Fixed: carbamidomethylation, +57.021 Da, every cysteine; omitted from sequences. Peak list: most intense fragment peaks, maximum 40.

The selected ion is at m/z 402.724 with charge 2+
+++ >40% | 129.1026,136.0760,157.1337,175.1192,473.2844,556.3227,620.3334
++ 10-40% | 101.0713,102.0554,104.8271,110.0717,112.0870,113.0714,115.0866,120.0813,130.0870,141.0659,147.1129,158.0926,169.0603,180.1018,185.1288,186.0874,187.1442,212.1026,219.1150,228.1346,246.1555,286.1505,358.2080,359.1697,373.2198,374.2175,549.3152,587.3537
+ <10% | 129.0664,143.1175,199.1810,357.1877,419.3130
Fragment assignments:
175.1192 → y1 +R
246.1555 → y2 +A
374.2175 → y3 +Q
473.2844 → y4 +V
185.1288 → b2 +AL
158.0926 → y1-NH3
357.1877 → y3-NH3
556.3227 → y5-CH4SO
157.1337 → a2
101.0713 → imm(Q)
112.0870 → imm(R-NH3)
Candidates:
1) ALM(ox)VQAR (confidence 98%)
PTMs: oxidation on M3 | Elemental formula: C33H61N11O10S | Monoisotopic mass: 803.4324 Da | Explained intensity: 42% | Bond coverage: 5 of 6

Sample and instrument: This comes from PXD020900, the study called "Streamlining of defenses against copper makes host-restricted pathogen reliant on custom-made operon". The biological source of the sample is Bordetella bronchiseptica. Proteins were digested with trypsin. Instrument: Q Exactive.